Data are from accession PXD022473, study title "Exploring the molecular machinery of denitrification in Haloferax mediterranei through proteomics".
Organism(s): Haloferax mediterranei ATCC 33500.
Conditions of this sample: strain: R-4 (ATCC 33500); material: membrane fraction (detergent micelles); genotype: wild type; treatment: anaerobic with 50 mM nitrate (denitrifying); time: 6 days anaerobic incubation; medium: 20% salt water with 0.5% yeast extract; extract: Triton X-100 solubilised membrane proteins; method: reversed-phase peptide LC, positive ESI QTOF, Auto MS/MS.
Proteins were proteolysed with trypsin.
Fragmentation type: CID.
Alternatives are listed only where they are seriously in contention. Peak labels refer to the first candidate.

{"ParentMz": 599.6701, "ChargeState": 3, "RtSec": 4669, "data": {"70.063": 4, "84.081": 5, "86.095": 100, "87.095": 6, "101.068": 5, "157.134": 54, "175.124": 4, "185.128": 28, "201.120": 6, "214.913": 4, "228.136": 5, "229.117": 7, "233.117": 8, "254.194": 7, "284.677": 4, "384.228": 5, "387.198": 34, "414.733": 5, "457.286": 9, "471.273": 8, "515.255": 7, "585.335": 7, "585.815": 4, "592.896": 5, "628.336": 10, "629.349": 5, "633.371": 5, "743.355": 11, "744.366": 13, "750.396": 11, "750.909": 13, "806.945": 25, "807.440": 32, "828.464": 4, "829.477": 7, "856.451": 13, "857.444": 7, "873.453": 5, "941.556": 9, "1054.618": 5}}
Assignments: immonium P = 70.063, immonium L/I = 86.095, a2 = 157.134, b2 = 185.128, internal LD-CO = 201.120, internal LD = 229.117, b5^2 = 284.677, y3 = 387.198, b7^2 = 414.733, b8^2 = 471.273, y4 = 515.255, b10^2 = 585.335, y5 = 628.336, b11-NH3^2 = 633.371, y6 = 743.355, y12^2 = 750.396, y13^2 = 806.945, y13^2 isotope = 807.440, b7 = 828.464, y7 = 856.451, b8 = 941.556, b9 = 1054.618
Rank 1: ALINRPYILDLQPDR - secure
Modified residues: none
Calculated mass: 1795.9945 Da
Cleavages seen: 9 of 14
Organism: Haloferax mediterranei
Observed mass: 1795.988 Da
Specificity: one end was not made by the enzyme
Residues the ladder does not order: A1-L2, N4-R5, P6-Y7, P13-R15